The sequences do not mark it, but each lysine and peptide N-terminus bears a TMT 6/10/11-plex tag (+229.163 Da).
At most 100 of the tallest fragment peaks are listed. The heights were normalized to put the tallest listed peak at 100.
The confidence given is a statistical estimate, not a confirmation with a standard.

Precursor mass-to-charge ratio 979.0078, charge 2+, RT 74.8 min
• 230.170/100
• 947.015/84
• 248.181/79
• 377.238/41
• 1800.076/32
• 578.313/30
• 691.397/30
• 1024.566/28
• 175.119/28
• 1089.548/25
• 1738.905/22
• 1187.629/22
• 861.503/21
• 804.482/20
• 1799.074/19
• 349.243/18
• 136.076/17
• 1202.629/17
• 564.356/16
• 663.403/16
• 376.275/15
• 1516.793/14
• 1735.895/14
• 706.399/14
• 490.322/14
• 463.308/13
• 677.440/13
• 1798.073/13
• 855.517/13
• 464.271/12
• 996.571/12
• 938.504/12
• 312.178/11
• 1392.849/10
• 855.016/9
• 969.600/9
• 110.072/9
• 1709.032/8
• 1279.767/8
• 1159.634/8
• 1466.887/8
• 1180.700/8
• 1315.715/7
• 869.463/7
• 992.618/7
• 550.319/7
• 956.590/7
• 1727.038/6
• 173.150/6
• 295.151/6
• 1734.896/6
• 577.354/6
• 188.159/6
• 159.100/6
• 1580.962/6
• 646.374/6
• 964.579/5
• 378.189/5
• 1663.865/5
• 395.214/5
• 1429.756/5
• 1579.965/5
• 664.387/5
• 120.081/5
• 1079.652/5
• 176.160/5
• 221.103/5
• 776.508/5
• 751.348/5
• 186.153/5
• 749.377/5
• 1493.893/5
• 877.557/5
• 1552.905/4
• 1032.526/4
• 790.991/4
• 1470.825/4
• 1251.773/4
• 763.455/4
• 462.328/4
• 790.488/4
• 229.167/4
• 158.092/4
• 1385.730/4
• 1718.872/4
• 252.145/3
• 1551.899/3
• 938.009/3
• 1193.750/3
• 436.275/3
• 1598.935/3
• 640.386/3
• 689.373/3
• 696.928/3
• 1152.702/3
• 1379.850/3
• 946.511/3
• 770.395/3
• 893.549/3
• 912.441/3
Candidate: FSNLLGYYPTIM[Oxidation]HR
Confidence: confident
Modified residues: oxidation on M12; Chemical formula: C88[13C]4H138N21[15N]O23S; Cleavages seen: 11 of 13; Order not shown by the fragments: P9-T10, I11-M12
Fragment assignments:
| m/z | ion |
|---|---|
| 110.07 | imm(H) |
| 120.08 | imm(F) |
| 136.08 | imm(Y) |
| 158.09 | y1-NH3 |
| 175.12 | y1 |
| 230.17 | tag ion |
| 295.15 | y2-NH3 |
| 312.18 | y2 |
| 349.24 | a1 |
| 377.24 | b1 |
| 395.21 | y3-CH4SO |
| 436.28 | a2 |
| 464.27 | b2 |
| 550.32 | a3 |
| 578.31 | b3 |
| 663.40 | a4 |
| 691.40 | b4 |
| 706.40 | y6-CH4SO |
| 770.40 | y6 |
| 804.48 | b5 |
| 861.50 | b6 |
| 869.46 | y7-CH4SO |
| 947.02 | parent-CH4SO 2+ |
| 996.57 | a7 |
| 1024.57 | b7 |
| 1032.53 | y8-CH4SO |
| 1089.55 | y9-CH4SO |
| 1159.63 | a8 |
| 1187.63 | b8 |
| 1202.63 | y10-CH4SO |
| 1315.72 | y11-CH4SO |
| 1385.73 | b10 |
| 1429.76 | y12-CH4SO |
| 1516.79 | y13-CH4SO |

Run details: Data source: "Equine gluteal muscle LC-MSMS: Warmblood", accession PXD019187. Sample origin: Equus caballus. The sample: strain: Warmblood; material: gluteus medius muscle; mixed groups: myofibrillar myopathy and control horses in one TMT10 set; extract: RIPA buffer protein extract, tryptic peptides. Peptides were generated by digestion with trypsin. Spectra were acquired on Q Exactive HF.